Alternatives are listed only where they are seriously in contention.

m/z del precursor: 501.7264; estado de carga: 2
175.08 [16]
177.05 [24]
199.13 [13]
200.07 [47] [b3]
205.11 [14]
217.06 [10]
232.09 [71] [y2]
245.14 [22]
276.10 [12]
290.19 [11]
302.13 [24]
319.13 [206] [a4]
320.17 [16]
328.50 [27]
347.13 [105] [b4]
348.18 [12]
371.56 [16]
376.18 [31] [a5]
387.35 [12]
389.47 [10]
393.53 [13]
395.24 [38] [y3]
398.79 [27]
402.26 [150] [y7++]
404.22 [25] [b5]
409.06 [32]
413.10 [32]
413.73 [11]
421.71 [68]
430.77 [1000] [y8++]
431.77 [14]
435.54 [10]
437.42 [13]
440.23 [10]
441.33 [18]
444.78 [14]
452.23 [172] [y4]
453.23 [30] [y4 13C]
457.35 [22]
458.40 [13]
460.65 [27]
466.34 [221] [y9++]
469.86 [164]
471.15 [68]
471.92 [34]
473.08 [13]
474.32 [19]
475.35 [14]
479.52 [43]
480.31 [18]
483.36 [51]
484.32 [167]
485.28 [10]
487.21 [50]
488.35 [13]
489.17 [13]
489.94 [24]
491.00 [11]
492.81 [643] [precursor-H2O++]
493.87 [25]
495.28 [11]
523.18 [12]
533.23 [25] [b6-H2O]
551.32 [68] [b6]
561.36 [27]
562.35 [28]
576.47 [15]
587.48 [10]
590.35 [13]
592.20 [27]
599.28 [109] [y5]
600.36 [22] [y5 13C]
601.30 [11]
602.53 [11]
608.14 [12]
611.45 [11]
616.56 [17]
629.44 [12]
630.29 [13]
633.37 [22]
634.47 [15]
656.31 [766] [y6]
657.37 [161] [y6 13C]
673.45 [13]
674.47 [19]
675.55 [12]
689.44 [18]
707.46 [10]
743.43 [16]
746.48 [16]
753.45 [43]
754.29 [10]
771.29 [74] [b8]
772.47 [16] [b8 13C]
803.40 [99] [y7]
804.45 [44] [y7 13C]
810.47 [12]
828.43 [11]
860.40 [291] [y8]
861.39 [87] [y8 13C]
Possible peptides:
- AAGFGM(ox)GYGR [99%]
Formula: C43H63N13O13S | Monoisotopic mass: 1001.4389 Da | Mass error: -0.7 ppm | Intensity explained: 72% | Neutral mass: 1001.438 Da | Stretches of unproven order: G9-R10

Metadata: Recorded for this sample: run type: fraction series; organism: Methanosaeta and Candidatus Velamenicoccus archaeovorus (enrichment culture); material: cells; medium: methanogenic medium with limonene as carbon source; fraction: gel slice 10. Digestion was done with trypsin. Recorded with CID fragmentation (instrument: LTQ Orbitrap Velos). The fragment scans are low resolution (about ±0.5 m/z).